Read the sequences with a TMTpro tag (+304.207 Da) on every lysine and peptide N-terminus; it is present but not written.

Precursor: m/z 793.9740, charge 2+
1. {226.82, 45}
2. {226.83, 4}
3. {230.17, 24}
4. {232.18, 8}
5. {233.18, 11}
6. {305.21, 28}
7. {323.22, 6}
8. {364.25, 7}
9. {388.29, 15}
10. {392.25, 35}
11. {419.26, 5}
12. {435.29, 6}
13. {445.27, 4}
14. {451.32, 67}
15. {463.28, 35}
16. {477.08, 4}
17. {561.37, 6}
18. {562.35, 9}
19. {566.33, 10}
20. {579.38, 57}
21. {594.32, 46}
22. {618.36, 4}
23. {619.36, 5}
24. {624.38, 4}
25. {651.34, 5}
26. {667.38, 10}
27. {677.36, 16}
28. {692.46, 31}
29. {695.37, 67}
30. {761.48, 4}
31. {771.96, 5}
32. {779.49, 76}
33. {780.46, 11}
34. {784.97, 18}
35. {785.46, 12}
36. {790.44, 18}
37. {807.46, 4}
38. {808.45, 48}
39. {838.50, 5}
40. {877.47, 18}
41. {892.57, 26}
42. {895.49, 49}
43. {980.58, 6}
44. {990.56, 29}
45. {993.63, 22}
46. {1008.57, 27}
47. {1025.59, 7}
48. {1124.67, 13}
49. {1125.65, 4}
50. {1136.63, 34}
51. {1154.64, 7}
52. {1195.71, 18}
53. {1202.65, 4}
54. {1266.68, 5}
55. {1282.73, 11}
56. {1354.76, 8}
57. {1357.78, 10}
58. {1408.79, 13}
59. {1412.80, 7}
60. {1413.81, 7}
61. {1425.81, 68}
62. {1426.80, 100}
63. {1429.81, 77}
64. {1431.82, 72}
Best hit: SAMTISLQK
Reliability: 0.99
PTMs: only the fixed ones
Chemical formula: C57[13C]14H125N13[15N]4O20S
Monoisotopic mass: 1585.9359 Da
Mass error: -1.5 ppm
Intensity explained: 61%
Bonds covered: 8 of 8
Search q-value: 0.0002
Taxon: Bdellovibrio bacteriovorus
Neutral mass: 1585.933 Da
Order not shown by the fragments: none
Matched peaks:
1. {226.82, 45} = ?
2. {226.83, 4} = ?
3. {230.17, 24} = ?
4. {232.18, 8} = ?
5. {233.18, 11} = ?
6. {305.21, 28} = tag ion
7. {323.22, 6} = ?
8. {364.25, 7} = a1
9. {388.29, 15} = ?
10. {392.25, 35} = b1
11. {419.26, 5} = ?
12. {435.29, 6} = a2
13. {445.27, 4} = b2-H2O
14. {451.32, 67} = y1
15. {463.28, 35} = b2
16. {477.08, 4} = ?
17. {561.37, 6} = y2-H2O
18. {562.35, 9} = y2-NH3
19. {566.33, 10} = a3
20. {579.38, 57} = y2
21. {594.32, 46} = b3
22. {618.36, 4} = ?
23. {619.36, 5} = ?
24. {624.38, 4} = ?
25. {651.34, 5} = ?
26. {667.38, 10} = a4
27. {677.36, 16} = b4-H2O
28. {692.46, 31} = y3
29. {695.37, 67} = b4
30. {761.48, 4} = y4-H2O
31. {771.96, 5} = ?
32. {779.49, 76} = y4
33. {780.46, 11} = a5
34. {784.97, 18} = precursor-H2O++
35. {785.46, 12} = precursor-NH3++
36. {790.44, 18} = b5-H2O
37. {807.46, 4} = ?
38. {808.45, 48} = b5
39. {838.50, 5} = ?
40. {877.47, 18} = b6-H2O
41. {892.57, 26} = y5
42. {895.49, 49} = b6
43. {980.58, 6} = a7
44. {990.56, 29} = b7-H2O
45. {993.63, 22} = y6
46. {1008.57, 27} = b7
47. {1025.59, 7} = ?
48. {1124.67, 13} = y7
49. {1125.65, 4} = ?
50. {1136.63, 34} = b8
51. {1154.64, 7} = ?
52. {1195.71, 18} = y8
53. {1202.65, 4} = ?
54. {1266.68, 5} = ?
55. {1282.73, 11} = ?
56. {1354.76, 8} = ?
57. {1357.78, 10} = ?
58. {1408.79, 13} = ?
59. {1412.80, 7} = ?
60. {1413.81, 7} = ?
61. {1425.81, 68} = ?
62. {1426.80, 100} = ?
63. {1429.81, 77} = ?
64. {1431.82, 72} = ?

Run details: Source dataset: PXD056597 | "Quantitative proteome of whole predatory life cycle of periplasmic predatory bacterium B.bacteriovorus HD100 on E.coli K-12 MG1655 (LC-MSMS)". Taxonomy: Bdellovibrio bacteriovorus HD100. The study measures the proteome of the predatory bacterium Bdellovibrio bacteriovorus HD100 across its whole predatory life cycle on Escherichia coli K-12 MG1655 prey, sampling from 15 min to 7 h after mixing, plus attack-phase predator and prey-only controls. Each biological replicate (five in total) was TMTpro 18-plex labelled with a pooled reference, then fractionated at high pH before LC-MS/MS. Digestion: trypsin. What were the spectra measured on? Orbitrap Fusion Lumos.